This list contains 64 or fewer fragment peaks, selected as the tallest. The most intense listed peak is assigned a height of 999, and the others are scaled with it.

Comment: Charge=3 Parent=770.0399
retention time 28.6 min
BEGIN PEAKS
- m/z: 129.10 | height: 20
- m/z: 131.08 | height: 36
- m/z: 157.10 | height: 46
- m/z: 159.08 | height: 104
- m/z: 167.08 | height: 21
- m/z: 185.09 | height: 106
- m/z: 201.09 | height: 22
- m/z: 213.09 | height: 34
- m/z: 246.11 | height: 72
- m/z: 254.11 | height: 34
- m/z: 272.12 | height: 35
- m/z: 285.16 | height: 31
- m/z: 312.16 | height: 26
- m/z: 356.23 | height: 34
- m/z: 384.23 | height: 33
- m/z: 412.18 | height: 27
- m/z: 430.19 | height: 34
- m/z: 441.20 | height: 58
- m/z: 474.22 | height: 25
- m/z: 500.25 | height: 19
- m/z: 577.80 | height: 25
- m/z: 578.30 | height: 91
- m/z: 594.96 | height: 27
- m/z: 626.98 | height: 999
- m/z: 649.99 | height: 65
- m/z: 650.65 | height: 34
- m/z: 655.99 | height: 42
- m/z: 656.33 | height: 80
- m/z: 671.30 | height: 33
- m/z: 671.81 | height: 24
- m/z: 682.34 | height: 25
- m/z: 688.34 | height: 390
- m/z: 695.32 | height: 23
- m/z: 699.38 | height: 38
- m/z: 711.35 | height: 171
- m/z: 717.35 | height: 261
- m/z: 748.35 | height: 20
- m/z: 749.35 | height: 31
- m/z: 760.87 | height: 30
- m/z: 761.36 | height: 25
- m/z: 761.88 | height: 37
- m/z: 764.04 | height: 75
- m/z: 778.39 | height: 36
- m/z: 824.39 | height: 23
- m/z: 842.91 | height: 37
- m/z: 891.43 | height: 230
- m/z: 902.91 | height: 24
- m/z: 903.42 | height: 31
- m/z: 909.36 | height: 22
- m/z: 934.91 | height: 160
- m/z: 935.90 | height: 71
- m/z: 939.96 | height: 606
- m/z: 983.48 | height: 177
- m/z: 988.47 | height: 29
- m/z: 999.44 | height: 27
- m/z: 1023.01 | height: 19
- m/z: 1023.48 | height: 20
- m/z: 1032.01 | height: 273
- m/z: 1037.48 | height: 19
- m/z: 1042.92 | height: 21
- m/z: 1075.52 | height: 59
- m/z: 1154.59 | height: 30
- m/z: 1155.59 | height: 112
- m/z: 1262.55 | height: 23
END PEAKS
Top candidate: SASPSPPESLVEEERPSGPGGGGK (high)
Elemental formula: C96H154N28O38
Matched intensity: 46%
Bonds covered: 8 of 23
Observed mass: 2307.098 Da
Peak annotations: 129.10 = y1-H2O, 131.08 = y3++, 159.08 = b2, 246.11 = b3, 254.11 = internal SPS-H2O, 272.12 = internal SPS, 412.18 = b5-H2O, 430.19 = b5, 688.34 = y21+++, 717.35 = y22+++, 764.04 = precursor-H2O+++, 778.39 = y16++, 842.91 = y17++, 891.43 = y18++, 939.96 = y19++, 983.48 = y20++, 1032.01 = y21++, 1075.52 = y22++

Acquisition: Acquired with HCD fragmentation. The peptides are synthetic standards.